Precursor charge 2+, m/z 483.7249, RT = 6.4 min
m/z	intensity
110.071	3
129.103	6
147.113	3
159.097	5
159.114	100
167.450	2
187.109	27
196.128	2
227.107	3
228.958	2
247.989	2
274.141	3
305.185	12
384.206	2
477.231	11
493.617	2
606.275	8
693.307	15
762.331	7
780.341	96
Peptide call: SVSSEGDGTK 99%
Error: +5.2 ppm
Share of listed intensity explained: 92%
Bonds covered: 6 of 9
Source protein: Type I-C CRISPR-associated protein Cas7/Csd2 (cas7c, A0A4P6HPD2)
Residues: 161-170
Measured neutral mass: 965.435 Da
Residues whose order the peaks leave open: S1-V2, G6-D7, G8-T9
Fragment ions:
159.114 → a2
780.341 → y8
187.109 → b2
693.307 → y7
305.185 → y3
477.231 → y5
606.275 → y6
762.331 → y8-H2O
129.103 → y1-H2O
147.113 → y1
274.141 → b3

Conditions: Mid-exponential cells pelleted, sonicated, reduced (DTT), urea-denatured, acrylamide-alkylated, protein aggregation capture on magnetic beads, on-bead trypsin digestion, C8 cleanup; label-free nLC-MS/MS on Orbitrap Exploris 480. Sample conditions: material: cells; genotype: wild type; treatment: electron donor: methanol; dose: 20 mM; medium: sulfate basal medium with cobalt and vitamin B12; time: mid-exponential phase. Protease: trypsin. Fragmentation was carried out by HCD, with Orbitrap Exploris 480 as the instrument.